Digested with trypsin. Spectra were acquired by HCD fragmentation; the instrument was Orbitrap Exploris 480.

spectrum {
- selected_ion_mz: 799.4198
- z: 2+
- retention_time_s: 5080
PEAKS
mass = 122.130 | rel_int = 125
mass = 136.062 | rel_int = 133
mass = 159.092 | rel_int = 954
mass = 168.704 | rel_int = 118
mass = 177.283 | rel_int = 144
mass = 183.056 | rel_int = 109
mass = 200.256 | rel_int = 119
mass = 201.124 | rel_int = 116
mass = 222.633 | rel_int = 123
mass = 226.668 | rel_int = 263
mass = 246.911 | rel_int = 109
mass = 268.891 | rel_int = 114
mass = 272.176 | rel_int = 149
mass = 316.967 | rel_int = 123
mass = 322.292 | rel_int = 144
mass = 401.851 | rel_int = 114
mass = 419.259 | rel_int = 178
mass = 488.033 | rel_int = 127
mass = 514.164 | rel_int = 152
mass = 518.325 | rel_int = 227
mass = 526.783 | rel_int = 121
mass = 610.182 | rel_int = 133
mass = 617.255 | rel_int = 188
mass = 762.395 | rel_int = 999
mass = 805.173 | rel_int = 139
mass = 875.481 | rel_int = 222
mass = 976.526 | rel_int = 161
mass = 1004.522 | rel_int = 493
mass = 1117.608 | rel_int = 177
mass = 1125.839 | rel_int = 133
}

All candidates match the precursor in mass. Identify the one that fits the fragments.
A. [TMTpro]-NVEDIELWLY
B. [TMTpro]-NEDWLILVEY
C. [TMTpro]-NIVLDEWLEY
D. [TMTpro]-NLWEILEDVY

Result: A, [TMTpro]-NVEDIELWLY.

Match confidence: 99%
Interpreted peaks:
419.259	b1+ +[TMTpro]-N
518.325	b2+ +V
762.395	b4+ +ED
875.481	b5+ +I
1004.522	b6+ +E
1117.608	b7+ +L
976.526	a6+
159.092	immonium W